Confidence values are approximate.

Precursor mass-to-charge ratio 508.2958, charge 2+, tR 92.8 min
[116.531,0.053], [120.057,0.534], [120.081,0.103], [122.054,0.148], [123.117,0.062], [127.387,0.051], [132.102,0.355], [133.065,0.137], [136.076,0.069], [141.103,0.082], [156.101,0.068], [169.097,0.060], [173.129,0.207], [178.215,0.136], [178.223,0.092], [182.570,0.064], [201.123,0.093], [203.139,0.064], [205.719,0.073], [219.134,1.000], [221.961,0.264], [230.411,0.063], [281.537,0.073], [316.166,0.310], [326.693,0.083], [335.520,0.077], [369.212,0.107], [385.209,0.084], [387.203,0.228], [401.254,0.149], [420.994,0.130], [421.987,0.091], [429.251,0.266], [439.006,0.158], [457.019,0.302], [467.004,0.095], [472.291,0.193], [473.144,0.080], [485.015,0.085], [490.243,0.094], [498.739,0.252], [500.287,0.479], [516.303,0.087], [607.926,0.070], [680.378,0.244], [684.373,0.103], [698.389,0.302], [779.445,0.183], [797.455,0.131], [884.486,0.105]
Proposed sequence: APFALPTVSL (99%)
PTMs: none
Elemental formula: C49H78N10O13
Monoisotopic mass: 1014.5750 Da
Precursor mass error: +2.0 ppm
Matched intensity: 52%
Bonds covered: 7 of 9
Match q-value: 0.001
Protein: Histone deacetylase 7 (HDAC7, Q8WUI4)
Species: Homo sapiens
Measured neutral mass: 1014.577 Da
Residues the ladder does not order: A1-P2, P6-T7
Peak labels: 120.08 imm F | 132.10 y1 | 141.10 a2 | 169.10 b2 | 201.12 y2-H2O | 219.13 y2 | 316.17 b3 | 385.21 int. PTVS | 387.20 b4 | 429.25 int. PFAL | 472.29 a5 | 500.29 b5 | 516.30 y5 | 680.38 b7-H2O | 698.39 b7 | 779.45 b8-H2O | 797.46 b8 | 884.49 b9

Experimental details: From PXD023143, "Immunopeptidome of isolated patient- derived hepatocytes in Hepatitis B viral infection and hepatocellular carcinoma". The sample comes from Homo sapiens. Sample details: extract: HLA-I bound peptides (immunoprecipitation). The spectra come from peptides that were not subjected to protease digestion. Fragment spectra were generated by HCD and measured on Orbitrap Fusion Lumos.